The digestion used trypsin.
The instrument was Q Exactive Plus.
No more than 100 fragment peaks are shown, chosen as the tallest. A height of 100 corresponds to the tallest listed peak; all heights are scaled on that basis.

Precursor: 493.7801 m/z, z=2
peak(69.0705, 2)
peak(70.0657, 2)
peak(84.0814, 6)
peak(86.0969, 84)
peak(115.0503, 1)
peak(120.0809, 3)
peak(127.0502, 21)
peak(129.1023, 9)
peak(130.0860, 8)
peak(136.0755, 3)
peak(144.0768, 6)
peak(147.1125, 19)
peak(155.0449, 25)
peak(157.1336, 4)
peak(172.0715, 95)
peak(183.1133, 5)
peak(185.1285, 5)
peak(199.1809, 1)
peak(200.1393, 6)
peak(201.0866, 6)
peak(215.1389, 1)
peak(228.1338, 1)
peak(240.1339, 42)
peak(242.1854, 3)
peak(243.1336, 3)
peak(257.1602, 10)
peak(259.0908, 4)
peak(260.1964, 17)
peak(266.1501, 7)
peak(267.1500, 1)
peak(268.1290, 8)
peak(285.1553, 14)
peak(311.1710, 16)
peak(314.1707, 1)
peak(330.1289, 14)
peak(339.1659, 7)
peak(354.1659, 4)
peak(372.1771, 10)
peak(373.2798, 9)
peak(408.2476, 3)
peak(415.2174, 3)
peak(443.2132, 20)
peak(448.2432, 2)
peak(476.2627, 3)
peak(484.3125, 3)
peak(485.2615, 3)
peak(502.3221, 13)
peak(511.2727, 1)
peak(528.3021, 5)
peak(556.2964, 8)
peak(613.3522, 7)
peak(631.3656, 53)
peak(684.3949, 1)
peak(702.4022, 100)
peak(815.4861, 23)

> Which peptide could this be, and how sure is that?
GNIAEELLK [99%]

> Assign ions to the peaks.
147.1125 y1 +K
260.1964 y2 +L
373.2798 y3 +L
502.3221 y4 +E
631.3656 y5 +E
702.4022 y6 +A
815.4861 y7 +I
408.2476 y7^2
172.0715 b2 +GN
285.1553 b3 +I
129.1023 y1-H2O
130.0860 y1-NH3
242.1854 y2-H2O
484.3125 y4-H2O
613.3522 y5-H2O
684.3949 y6-H2O
155.0449 b2-NH3
268.1290 b3-NH3
339.1659 b4-NH3
144.0768 a2
257.1602 a3
485.2615 precursor-NH3^2
157.1336 int IA-CO
185.1285 int IA
200.1393 int NI-CO
201.0866 int AE
215.1389 int EL-CO
228.1338 int NI
243.1336 int EL
259.0908 int EE
314.1707 int IAE
330.1289 int AEE
354.1659 int EEL-H2O
372.1771 int EEL
443.2132 int IAEE
84.0814 imm. K-NH3
86.0969 imm. L/I

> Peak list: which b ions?
b2 and b3.

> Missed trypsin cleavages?
None.

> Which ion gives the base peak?
At m/z 702.4022 the ion is y6, which denotes the last 6 residues (AEELLK), charge 1+.

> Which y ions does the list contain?
y1, y2, y3, y4, y5, y6 and y7.